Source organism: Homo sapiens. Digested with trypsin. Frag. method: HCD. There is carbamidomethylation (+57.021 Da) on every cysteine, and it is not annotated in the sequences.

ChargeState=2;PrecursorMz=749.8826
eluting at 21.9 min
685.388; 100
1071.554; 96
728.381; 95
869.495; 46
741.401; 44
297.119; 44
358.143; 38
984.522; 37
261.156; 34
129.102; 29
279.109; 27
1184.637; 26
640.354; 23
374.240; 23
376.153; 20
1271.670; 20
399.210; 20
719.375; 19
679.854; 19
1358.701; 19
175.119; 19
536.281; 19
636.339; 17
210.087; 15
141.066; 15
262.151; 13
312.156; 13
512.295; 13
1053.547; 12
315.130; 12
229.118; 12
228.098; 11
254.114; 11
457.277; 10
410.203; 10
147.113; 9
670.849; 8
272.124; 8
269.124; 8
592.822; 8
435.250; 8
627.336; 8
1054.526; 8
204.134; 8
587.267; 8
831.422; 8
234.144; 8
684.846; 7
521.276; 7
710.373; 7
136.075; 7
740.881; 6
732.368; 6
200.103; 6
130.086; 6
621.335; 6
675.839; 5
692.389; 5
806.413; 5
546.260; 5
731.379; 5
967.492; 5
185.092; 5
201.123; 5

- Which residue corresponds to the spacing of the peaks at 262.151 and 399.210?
  The interval measures 137.059 and matches histidine (H), residue mass 137.059.

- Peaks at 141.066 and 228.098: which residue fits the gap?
  The spacing of 87.032 matches serine (S), whose residue mass is 87.032.

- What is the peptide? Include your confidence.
  - [+43.0058]-PSSLSDKTQLHSR (confident)

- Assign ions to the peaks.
  m/z 1071.554: y9
m/z 869.495: y7
m/z 741.401: y6
m/z 297.119: b3-H2O
m/z 984.522: y8
m/z 1184.637: y10
m/z 640.354: y5
m/z 1271.670: y11
m/z 399.210: y3
m/z 679.854: y12^2
m/z 1358.701: y12
m/z 175.119: y1
m/z 536.281: y9^2
m/z 636.339: y11^2
m/z 210.087: b2-H2O
m/z 141.066: b1
m/z 262.151: y2
m/z 512.295: y4
m/z 1053.547: y9-H2O
m/z 315.130: b3
m/z 228.098: b2
m/z 410.203: b4-H2O
m/z 670.849: y12-H2O^2
m/z 592.822: y10^2
m/z 435.250: y7^2
m/z 627.336: y11-H2O^2
m/z 1054.526: y9-NH3
m/z 740.881: precursor-H2O^2
m/z 200.103: a2
m/z 967.492: y8-NH3
m/z 201.123: internal SL

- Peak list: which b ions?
  b1, b2 and b3.

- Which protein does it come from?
  Fermitin family homolog 3 (FERMT3, Q86UX7), residues 216 to 228.